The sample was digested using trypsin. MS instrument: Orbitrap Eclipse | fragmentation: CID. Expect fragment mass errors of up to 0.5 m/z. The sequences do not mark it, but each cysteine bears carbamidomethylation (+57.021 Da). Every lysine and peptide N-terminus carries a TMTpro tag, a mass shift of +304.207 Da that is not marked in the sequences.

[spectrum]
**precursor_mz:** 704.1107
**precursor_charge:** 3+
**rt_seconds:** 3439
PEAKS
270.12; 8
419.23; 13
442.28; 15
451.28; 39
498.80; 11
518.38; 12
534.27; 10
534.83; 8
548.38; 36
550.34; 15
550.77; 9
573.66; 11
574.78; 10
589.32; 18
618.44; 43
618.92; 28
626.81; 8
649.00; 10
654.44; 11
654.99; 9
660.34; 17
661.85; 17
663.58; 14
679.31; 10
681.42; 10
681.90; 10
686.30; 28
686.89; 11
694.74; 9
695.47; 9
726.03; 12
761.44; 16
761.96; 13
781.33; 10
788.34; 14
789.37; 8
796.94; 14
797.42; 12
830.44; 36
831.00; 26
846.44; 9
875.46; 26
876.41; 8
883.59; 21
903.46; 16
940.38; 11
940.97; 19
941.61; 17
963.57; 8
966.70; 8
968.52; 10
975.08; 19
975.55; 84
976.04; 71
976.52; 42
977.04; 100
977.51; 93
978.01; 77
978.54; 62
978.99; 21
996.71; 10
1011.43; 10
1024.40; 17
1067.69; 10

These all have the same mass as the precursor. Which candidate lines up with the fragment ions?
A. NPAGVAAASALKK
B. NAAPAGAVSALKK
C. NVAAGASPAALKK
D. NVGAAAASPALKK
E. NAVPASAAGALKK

C.

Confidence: 0.99
Identified fragments:
451.28  y1
883.59  y2
996.71  y3
498.80  y3^2
1067.69  y4
534.83  y4^2
618.44  y6^2
661.85  y7^2
726.03  y9^2
761.44  y10^2
796.94  y11^2
846.44  y12^2
419.23  b1
518.38  b2
589.32  b3
660.34  b4
788.34  b6
875.46  b7
830.44  b12^2
789.37  b6+i
876.41  b7+i